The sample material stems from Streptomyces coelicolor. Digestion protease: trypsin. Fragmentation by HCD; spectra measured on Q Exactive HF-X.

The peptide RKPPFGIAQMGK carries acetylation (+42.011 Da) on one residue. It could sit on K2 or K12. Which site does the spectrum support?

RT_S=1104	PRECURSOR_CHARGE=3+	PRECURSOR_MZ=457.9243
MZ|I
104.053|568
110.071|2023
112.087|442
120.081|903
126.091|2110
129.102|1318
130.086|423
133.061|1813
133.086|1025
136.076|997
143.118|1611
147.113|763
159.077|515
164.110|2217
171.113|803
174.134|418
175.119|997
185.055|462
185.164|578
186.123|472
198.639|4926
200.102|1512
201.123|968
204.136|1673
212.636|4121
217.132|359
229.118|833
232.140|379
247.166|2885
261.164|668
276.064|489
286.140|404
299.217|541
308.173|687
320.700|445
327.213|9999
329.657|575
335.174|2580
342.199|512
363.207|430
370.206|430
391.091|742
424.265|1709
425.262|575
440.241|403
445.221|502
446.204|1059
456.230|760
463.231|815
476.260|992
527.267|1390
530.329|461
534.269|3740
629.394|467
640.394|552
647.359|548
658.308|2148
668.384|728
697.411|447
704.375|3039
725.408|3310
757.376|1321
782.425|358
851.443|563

K2 fits b3++ at 212.636, b2 at 327.213 and y5 at 534.269; the alternative, K12, fails to. K2 is the site: RK[Acetyl]PPFGIAQMGK.

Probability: 99%
Peak identities: 147.113 (y1 +K) | 204.136 (y2 +G) | 335.174 (y3 +M) | 463.231 (y4 +Q) | 534.269 (y5 +A) | 647.359 (y6 +I) | 704.375 (y7 +G) | 851.443 (y8 +F) | 327.213 (b2 +RK[Acetyl]) | 164.110 (b2++) | 424.265 (b3 +P) | 212.636 (b3++) | 261.164 (b4++ +P) | 668.384 (b5 +F) | 725.408 (b6 +G) | 363.207 (b6++) | 129.102 (y1-H2O) | 130.086 (y1-NH3) | 186.123 (y2-H2O) | 445.221 (y4-H2O) | 446.204 (y4-NH3) | 299.217 (a2) | 640.394 (a5) | 697.411 (a6) | 171.113 (internal GI) | 200.102 (internal AQ) | 370.206 (internal GIAQ) | 104.053 (immonium M) | 112.087 (immonium R-NH3) | 120.081 (immonium F) | 126.091 (immonium K(ac)-NH3) | 143.118 (immonium K(ac))